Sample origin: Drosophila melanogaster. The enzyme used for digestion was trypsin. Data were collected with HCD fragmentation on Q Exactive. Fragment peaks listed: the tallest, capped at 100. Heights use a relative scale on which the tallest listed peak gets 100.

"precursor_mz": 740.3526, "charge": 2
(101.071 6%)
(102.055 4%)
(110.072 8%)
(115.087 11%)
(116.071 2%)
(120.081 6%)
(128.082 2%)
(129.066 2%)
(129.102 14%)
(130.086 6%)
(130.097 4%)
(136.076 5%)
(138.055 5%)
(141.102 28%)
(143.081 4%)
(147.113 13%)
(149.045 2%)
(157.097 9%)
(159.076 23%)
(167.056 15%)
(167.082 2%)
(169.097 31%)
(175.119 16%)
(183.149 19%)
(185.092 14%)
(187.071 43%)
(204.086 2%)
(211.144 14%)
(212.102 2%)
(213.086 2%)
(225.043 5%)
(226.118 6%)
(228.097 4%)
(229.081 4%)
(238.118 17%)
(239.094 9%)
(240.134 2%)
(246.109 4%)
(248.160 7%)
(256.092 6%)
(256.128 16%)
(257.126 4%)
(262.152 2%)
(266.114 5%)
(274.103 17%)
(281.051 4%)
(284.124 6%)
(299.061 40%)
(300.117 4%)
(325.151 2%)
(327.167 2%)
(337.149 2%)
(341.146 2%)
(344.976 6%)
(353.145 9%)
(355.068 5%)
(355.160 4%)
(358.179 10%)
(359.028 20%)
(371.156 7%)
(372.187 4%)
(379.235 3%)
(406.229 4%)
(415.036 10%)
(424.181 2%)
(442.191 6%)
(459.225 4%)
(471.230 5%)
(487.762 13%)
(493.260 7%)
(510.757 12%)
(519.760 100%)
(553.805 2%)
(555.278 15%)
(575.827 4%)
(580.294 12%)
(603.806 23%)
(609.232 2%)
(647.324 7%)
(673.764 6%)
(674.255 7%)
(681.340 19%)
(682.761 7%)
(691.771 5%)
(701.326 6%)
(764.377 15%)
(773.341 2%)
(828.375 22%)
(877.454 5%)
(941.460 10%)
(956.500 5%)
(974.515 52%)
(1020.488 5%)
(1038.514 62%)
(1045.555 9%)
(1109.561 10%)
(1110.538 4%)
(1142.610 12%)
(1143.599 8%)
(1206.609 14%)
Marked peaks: 519.760 (y10++); 1038.514 (y10); 974.515 (y10-CH4SO); 187.071 (b2); 169.097 (internal PA); 141.102 (internal PA-CO); 603.806 (y12++); 159.076 (a2); 828.375 (y8); 681.340 (y7); 183.149 (internal PL-CO); 238.118 (internal ASP-H2O); 274.103 (b3); 256.128 (internal ASP); 764.377 (y8-CH4SO); 555.278 (y11++); 211.144 (internal PL); 1206.609 (y12); 129.102 (y1-H2O); 185.092 (internal SP); 487.762 (y10-CH4SO++); 147.113 (y1); 580.294 (y6); 1142.610 (y12-CH4SO); 510.757 (y10-H2O++); 358.179 (internal PLM(ox)); 941.460 (y9); 157.097 (internal SP-CO); 1045.555 (y11-CH4SO); 353.145 (b4-H2O); 493.260 (y5); 647.324 (y13++); 248.160 (y2); 371.156 (b4); 256.092 (b3-H2O); 130.086 (y1-NH3); 442.191 (b5); 471.230 (y9++); 246.109 (a3); 406.229 (y4); 459.225 (internal PLM(ox)T); 379.235 (internal PAPL); 424.181 (b5-H2O); 167.082 (internal SP-H2O); 327.167 (internal ASPA)
Sequences that fit: {"DASPAPLM(ox)TSSGTTK": "very high"}
Mods: oxidation on M8 | Chemical formula: C60H102N16O25S | Calculated mass: 1478.6923 Da | Error: -1.1 ppm | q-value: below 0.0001 | Neutral mass: 1478.691 Da | Residues whose order the peaks leave open: D1-A2, G12-T13